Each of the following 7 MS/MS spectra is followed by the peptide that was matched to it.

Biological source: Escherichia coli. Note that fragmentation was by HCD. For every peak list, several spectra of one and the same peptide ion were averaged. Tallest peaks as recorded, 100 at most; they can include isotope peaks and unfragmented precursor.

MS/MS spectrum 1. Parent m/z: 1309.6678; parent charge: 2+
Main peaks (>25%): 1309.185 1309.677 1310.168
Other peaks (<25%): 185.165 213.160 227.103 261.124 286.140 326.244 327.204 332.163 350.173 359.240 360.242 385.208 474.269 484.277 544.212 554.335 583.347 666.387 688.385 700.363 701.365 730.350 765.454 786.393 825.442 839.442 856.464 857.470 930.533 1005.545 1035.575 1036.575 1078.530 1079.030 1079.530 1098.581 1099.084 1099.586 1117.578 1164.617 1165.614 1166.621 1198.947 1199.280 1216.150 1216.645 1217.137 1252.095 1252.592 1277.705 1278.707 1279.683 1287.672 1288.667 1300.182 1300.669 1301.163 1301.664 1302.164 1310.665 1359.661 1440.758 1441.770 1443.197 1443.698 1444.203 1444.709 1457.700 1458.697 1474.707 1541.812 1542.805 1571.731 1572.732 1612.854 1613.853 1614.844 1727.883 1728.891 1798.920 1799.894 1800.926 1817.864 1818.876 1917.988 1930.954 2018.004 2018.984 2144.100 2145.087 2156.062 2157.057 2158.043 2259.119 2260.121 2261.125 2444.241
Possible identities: {"ADVVVVSIFVN[Deamidated]PMQFDRPEDLAR": "very strong, 99%"}
Mods: deamidation on N11
Annotated peaks:
| m/z | ion |
|---|---|
| 286.140 | b3+ |
| 359.240 | y3+ |
| 360.242 | y3+ M+1 |
| 385.208 | b4+ |
| 474.269 | y4+ |
| 484.277 | b5+ |
| 583.347 | b6+ |
| 700.363 | y6+ |
| 701.365 | y6+ M+1 |
| 765.454 | b8-H2O+ |
| 839.442 | y7-NH3+ |
| 856.464 | y7+ |
| 857.470 | y7+ M+1 |
| 930.533 | b9+ |
| 1117.578 | y19++ |
| 1300.669 | precursor-H2O++ |
| 1301.163 | precursor-H2O++ M+1 |
| 1301.664 | precursor-H2O++ M+2 |
| 1302.164 | precursor-H2O++ M+3 |
| 1309.677 | precursor++ |
| 1310.168 | precursor++ M+1 |
| 1310.665 | precursor++ M+2 |
| 1359.661 | y11-H2O+ |
| 1457.700 | y12-NH3+ |
| 1458.697 | y12-NH3+ M+1 |
| 1474.707 | y12+ |
| 1571.731 | y13-H2O+ |
| 1572.732 | y13-H2O+ M+1 |
| 1817.864 | y15-H2O+ |
| 1818.876 | y15-H2O+ M+1 |
| 1930.954 | y16-H2O+ |
| 2018.004 | y17-H2O+ |
| 2018.984 | y17-H2O+ M+1 |

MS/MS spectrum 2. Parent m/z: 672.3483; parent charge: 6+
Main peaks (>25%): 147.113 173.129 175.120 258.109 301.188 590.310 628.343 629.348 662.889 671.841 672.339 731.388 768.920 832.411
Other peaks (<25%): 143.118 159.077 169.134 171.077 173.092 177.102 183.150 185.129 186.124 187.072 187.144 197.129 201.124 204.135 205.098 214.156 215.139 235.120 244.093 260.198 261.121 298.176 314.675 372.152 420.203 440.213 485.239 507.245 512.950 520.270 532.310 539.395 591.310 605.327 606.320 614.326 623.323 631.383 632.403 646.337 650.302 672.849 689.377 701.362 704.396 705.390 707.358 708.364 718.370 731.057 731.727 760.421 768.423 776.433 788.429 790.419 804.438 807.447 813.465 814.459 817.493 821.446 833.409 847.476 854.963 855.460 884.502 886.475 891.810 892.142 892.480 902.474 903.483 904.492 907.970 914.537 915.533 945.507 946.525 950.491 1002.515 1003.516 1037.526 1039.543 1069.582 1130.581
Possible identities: {"AGDQIQSGVDAAIKPGN[Deamidated]TLPMRN[Deamidated]IPVGSTVHNVEMKPGK": "strong, 90%"}
Mods: deamidation on N17 and deamidation on N23
Annotated peaks:
| m/z | ion |
|---|---|
| 147.113 | y1+ |
| 186.124 | y2-H2O+ |
| 204.135 | y2+ |
| 215.139 | y4++ |
| 244.093 | b3+ |
| 301.188 | y3+ |
| 372.152 | b4+ |
| 485.239 | b5+ |
| 520.270 | y9++ |
| 689.377 | y6+ |
| 731.388 | y20+++ |
| 731.727 | y20+++ M+1 |
| 788.429 | y7+ |
| 790.419 | y15++ |
| 902.474 | y8+ |
| 903.483 | y8+ M+1 |
| 904.492 | y17++ |
| 1039.543 | y9+ |

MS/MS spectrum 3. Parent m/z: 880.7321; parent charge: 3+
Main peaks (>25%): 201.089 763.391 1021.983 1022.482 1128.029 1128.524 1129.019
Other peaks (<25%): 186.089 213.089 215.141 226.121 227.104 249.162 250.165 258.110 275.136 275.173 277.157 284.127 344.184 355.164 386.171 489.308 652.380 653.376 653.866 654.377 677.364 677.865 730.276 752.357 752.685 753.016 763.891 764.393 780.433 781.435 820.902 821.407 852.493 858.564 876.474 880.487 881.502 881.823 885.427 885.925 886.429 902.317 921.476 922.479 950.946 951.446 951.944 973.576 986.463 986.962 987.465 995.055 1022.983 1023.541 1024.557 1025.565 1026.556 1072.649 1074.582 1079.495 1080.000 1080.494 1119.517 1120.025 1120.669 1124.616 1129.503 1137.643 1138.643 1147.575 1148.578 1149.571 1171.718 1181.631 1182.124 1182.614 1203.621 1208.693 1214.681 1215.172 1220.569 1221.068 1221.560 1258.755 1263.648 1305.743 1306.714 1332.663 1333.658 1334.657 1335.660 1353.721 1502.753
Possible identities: {"AEGQPDAAMEDGDALIFMNFRADR": "strong, 90%"}
Mods: none
Annotated peaks:
| m/z | ion |
|---|---|
| 201.089 | b2+ |
| 258.110 | b3+ |
| 284.127 | internal-PDA |
| 355.164 | internal-PDAA |
| 386.171 | b4+ |
| 677.364 | y11++ |
| 677.865 | y11++ M+1 |
| 763.391 | y13++ |
| 763.891 | y13++ M+1 |
| 764.393 | y13++ M+2 |
| 820.902 | y14++ |
| 821.407 | y14++ M+1 |
| 885.427 | y15++ |
| 885.925 | y15++ M+1 |
| 886.429 | y15++ M+2 |
| 950.946 | y16++ |
| 951.446 | y16++ M+1 |
| 951.944 | y16++ M+2 |
| 986.463 | y17++ |
| 986.962 | y17++ M+1 |
| 987.465 | y17++ M+2 |
| 1021.983 | y18++ |
| 1022.482 | y18++ M+1 |
| 1022.983 | y18++ M+2 |
| 1079.495 | y19++ |
| 1080.000 | y19++ M+1 |
| 1080.494 | y19++ M+2 |
| 1119.517 | y20-NH3++ |
| 1120.025 | y20-NH3++ M+1 |
| 1128.029 | y20++ |
| 1128.524 | y20++ M+1 |
| 1129.019 | y20++ M+2 |
| 1129.503 | y20++ M+3 |
| 1220.569 | y22++ |
| 1221.068 | y22++ M+1 |
| 1221.560 | y22++ M+2 |
| 1353.721 | y11+ |

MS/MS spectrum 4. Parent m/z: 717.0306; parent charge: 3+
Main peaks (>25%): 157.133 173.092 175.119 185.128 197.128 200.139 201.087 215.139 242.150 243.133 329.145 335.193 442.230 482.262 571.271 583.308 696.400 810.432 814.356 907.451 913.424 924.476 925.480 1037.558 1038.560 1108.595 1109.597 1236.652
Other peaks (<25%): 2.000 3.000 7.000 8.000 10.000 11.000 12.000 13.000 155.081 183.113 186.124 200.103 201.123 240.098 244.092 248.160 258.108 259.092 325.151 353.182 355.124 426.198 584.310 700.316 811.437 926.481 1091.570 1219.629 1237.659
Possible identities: {"AEQLEENVQALNNLTFSTK": "very strong, 99%"}
Mods: none
Annotated peaks:
| m/z | ion |
|---|---|
| 157.133 | internal-AL-CO |
| 173.092 | a2+ |
| 185.128 | internal-AL |
| 197.128 | internal-LT-H2O |
| 200.103 | internal-QA |
| 201.087 | b2+ |
| 215.139 | internal-LT |
| 240.098 | internal-EQ-H2O |
| 242.150 | internal-QL |
| 243.133 | internal-LE |
| 244.092 | internal-EN |
| 248.160 | y2+ |
| 258.108 | internal-EQ |
| 259.092 | internal-EE |
| 329.145 | b3+ |
| 335.193 | y3+ |
| 442.230 | b4+ |
| 482.262 | y4+ |
| 571.271 | b5+ |
| 583.308 | y5+ |
| 584.310 | y5+ M+1 |
| 696.400 | y6+ |
| 700.316 | b6+ |
| 810.432 | y7+ |
| 811.437 | y7+ M+1 |
| 814.356 | b7+ |
| 907.451 | y8-NH3+ |
| 913.424 | b8+ |
| 924.476 | y8+ |
| 925.480 | y8+ M+1 |
| 926.481 | y8+ M+2 |
| 1037.558 | y9+ |
| 1038.560 | y9+ M+1 |
| 1091.570 | y10-NH3+ |
| 1108.595 | y10+ |
| 1109.597 | y10+ M+1 |
| 1219.629 | y11-NH3+ |
| 1236.652 | y11+ |
| 1237.659 | y11+ M+1 |

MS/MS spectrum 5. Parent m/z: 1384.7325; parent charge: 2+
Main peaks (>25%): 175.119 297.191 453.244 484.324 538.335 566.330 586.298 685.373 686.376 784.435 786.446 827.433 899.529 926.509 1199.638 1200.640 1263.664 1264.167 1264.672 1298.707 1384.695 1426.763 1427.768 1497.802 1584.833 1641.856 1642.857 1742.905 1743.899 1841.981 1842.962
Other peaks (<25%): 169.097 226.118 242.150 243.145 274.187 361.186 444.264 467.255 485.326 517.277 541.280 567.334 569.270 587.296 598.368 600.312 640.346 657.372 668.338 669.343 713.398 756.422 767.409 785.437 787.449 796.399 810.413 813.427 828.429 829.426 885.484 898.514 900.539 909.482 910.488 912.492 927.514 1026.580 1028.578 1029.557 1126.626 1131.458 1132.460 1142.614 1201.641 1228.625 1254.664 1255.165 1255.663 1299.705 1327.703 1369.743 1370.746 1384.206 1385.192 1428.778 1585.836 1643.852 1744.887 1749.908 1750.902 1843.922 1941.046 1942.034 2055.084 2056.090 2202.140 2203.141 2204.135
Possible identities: {"AGIPAGVFN[Deamidated]VVTGSAGAVGNELTSNPLVR": "very strong, 99%"}
Mods: deamidation on N9
Annotated peaks:
| m/z | ion |
|---|---|
| 169.097 | internal-PA |
| 175.119 | y1+ |
| 226.118 | internal-PAG |
| 242.150 | b3+ |
| 274.187 | y2+ |
| 484.324 | y4+ |
| 485.326 | y4+ M+1 |
| 538.335 | a7+ |
| 566.330 | b7+ |
| 567.334 | b7+ M+1 |
| 598.368 | y5+ |
| 713.398 | b8+ |
| 786.446 | y7+ |
| 787.449 | y7+ M+1 |
| 810.413 | b9-H2O+ |
| 899.529 | y8+ |
| 900.539 | y8+ M+1 |
| 909.482 | b10-H2O+ |
| 910.488 | b10-H2O+ M+1 |
| 912.492 | y19-H2O++ |
| 1028.578 | y9+ |
| 1142.614 | y10+ |
| 1199.638 | y11+ |
| 1200.640 | y11+ M+1 |
| 1201.641 | y11+ M+2 |
| 1298.707 | y12+ |
| 1299.705 | y12+ M+1 |
| 1369.743 | y13+ |
| 1370.746 | y13+ M+1 |
| 1426.763 | y14+ |
| 1427.768 | y14+ M+1 |
| 1428.778 | y14+ M+2 |
| 1497.802 | y15+ |
| 1584.833 | y16+ |
| 1585.836 | y16+ M+1 |
| 1641.856 | y17+ |
| 1642.857 | y17+ M+1 |
| 1643.852 | y17+ M+2 |
| 1742.905 | y18+ |
| 1743.899 | y18+ M+1 |
| 1744.887 | y18+ M+2 |
| 1841.981 | y19+ |
| 1842.962 | y19+ M+1 |
| 1941.046 | y20+ |
| 1942.034 | y20+ M+1 |

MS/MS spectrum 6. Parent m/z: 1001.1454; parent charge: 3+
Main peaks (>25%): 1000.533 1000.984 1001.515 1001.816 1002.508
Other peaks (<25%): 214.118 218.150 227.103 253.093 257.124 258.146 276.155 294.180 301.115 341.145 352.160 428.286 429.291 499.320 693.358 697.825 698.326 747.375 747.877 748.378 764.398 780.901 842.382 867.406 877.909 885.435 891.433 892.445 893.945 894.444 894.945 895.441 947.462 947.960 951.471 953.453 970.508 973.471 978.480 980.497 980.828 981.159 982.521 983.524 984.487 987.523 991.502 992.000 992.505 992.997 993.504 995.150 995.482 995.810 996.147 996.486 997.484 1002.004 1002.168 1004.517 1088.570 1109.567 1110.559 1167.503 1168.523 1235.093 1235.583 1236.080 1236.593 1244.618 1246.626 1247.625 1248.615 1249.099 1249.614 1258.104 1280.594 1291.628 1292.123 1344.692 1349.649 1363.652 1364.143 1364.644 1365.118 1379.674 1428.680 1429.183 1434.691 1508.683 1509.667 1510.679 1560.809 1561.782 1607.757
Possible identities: {"AGQYLMVVMDERDKRPFSMASTPDEK": "strong, 90%"}
Mods: none
Annotated peaks:
| m/z | ion |
|---|---|
| 257.124 | b3+ |
| 258.146 | y2-H2O+ |
| 276.155 | y2+ |
| 747.375 | y7+ |
| 748.378 | y7+ M+1 |
| 947.462 | y16++ |
| 947.960 | y16++ M+1 |
| 995.150 | precursor-H2O+++ |
| 995.482 | precursor-H2O+++ M+1 |
| 995.810 | precursor-H2O+++ M+2 |
| 996.147 | precursor-H2O+++ M+3 |
| 996.486 | y17-NH3++ |
| 1235.093 | y21++ |
| 1235.583 | y21++ M+1 |
| 1236.080 | y21++ M+2 |
| 1236.593 | y21++ M+3 |
| 1249.099 | b22-NH3++ |
| 1249.614 | b22-NH3++ M+1 |
| 1291.628 | y22++ |
| 1292.123 | y22++ M+1 |
| 1363.652 | b24++ |
| 1364.143 | b24++ M+1 |
| 1364.644 | b24++ M+2 |
| 1428.680 | y24-NH3++ |
| 1429.183 | y24-NH3++ M+1 |
| 1508.683 | b13+ |
| 1509.667 | b13+ M+1 |
| 1510.679 | b13+ M+2 |

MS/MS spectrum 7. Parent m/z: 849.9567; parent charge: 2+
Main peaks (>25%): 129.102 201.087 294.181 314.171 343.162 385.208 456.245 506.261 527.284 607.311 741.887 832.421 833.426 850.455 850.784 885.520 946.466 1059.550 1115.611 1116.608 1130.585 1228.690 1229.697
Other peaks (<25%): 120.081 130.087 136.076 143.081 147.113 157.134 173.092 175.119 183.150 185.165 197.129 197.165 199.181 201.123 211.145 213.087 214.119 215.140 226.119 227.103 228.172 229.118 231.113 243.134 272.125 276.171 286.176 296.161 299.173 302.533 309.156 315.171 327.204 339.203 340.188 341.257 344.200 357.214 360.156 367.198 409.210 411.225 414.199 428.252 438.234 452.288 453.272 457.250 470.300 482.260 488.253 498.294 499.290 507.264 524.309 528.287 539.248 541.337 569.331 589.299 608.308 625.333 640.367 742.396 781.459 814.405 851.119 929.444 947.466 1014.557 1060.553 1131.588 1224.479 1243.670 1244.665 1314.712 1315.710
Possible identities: {"AEIAAIALNPQTPDFK": "very strong, 99%"}
Mods: none
Annotated peaks:
| m/z | ion |
|---|---|
| 120.081 | imm(F) |
| 129.102 | y1-H2O+ |
| 130.087 | y1-NH3+ |
| 143.081 | internal-AA |
| 147.113 | y1+ |
| 173.092 | a2+ |
| 201.087 | b2+ |
| 213.087 | internal-PD |
| 215.140 | internal-EI-CO |
| 226.119 | internal-PQ |
| 243.134 | internal-EI |
| 276.171 | y2-H2O+ |
| 286.176 | a3+ |
| 294.181 | y2+ |
| 296.161 | b3-H2O+ |
| 299.173 | internal-ALN |
| 314.171 | b3+ |
| 315.171 | b3+ M+1 |
| 327.204 | internal-AAIA |
| 357.214 | a4+ |
| 360.156 | internal-PDF |
| 367.198 | b4-H2O+ |
| 385.208 | b4+ |
| 409.210 | y3+ |
| 428.252 | a5+ |
| 438.234 | b5-H2O+ |
| 456.245 | b5+ |
| 457.250 | b5+ M+1 |
| 488.253 | y4-H2O+ |
| 506.261 | y4+ |
| 507.264 | y4+ M+1 |
| 539.248 | internal-PQTPD |
| 541.337 | a6+ |
| 569.331 | b6+ |
| 589.299 | y5-H2O+ |
| 607.311 | y5+ |
| 608.308 | y5+ M+1 |
| 640.367 | b7+ |
| 814.405 | y7-H2O+ |
| 832.421 | y7+ |
| 833.426 | y7+ M+1 |
| 929.444 | y8-NH3+ |
| 946.466 | y8+ |
| 947.466 | y8+ M+1 |
| 1059.550 | y9+ |
| 1060.553 | y9+ M+1 |
| 1130.585 | y10+ |
| 1131.588 | y10+ M+1 |
| 1243.670 | y11+ |
| 1244.665 | y11+ M+1 |
| 1314.712 | y12+ |
| 1315.710 | y12+ M+1 |